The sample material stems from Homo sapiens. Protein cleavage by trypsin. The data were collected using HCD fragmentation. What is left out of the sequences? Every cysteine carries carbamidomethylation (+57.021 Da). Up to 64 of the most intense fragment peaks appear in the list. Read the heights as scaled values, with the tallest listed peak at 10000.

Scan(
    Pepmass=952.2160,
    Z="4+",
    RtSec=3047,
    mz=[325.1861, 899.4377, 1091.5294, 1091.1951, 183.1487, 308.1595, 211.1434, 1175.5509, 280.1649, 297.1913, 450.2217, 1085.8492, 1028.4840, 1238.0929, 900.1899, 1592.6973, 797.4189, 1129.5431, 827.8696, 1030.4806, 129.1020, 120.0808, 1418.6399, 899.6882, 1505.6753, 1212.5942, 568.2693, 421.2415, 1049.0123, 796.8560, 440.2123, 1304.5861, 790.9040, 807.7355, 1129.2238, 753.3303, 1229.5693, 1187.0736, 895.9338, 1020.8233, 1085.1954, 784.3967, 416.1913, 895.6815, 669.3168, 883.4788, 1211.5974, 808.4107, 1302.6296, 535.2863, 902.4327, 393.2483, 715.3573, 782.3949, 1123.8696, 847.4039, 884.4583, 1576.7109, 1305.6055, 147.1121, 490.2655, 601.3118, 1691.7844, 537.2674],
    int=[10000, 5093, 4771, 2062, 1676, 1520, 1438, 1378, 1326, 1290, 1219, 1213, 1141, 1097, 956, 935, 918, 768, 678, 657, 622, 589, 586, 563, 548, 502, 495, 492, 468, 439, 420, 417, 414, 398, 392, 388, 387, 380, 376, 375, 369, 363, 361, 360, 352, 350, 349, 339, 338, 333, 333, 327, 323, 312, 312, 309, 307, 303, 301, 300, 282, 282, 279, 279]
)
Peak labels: 147.1121 = y1, 601.3118 = y5, 715.3573 = y6, 899.4377 = y8, 450.2217 = y8++, 1028.4840 = y9, 1175.5509 = y10, 1304.5861 = y11, 1418.6399 = y12, 1505.6753 = y13, 753.3303 = y13++, 1592.6973 = y14, 796.8560 = y14++, 1691.7844 = y15, 1030.4806 = y19++, 1238.0929 = y23++, 1091.1951 = y30+++, 1129.2238 = y31+++, 899.6882 = y33++++, 308.1595 = b3, 421.2415 = b4, 535.2863 = b5, 129.1020 = y1-H2O, 1229.5693 = y23-NH3++, 280.1649 = a3, 393.2483 = a4, 325.1861 = int PLN, 416.1913 = int PGNF, 440.2123 = int LNPD, 537.2674 = int PLNPD, 568.2693 = int PDLNQ, 669.3168 = int PDLNQT, 120.0808 = F immonium, 1091.5294 = y30+++ isotope
Matches:
#1 [Gln->pyro-Glu]-QVPLNPDLNQTKPGNFPSLAVSSNEFEPSNSHMVK [fairly confident, 90%]
Modified residues: cyclisation to pyroglutamate on the N-terminus
Elemental formula: C167H257N45O55S
Theoretical neutral mass: 3804.8417 Da
Error: -1.8 ppm
Explained intensity: 71%
Bonds covered: 17 of 34
Protein's organism: Homo sapiens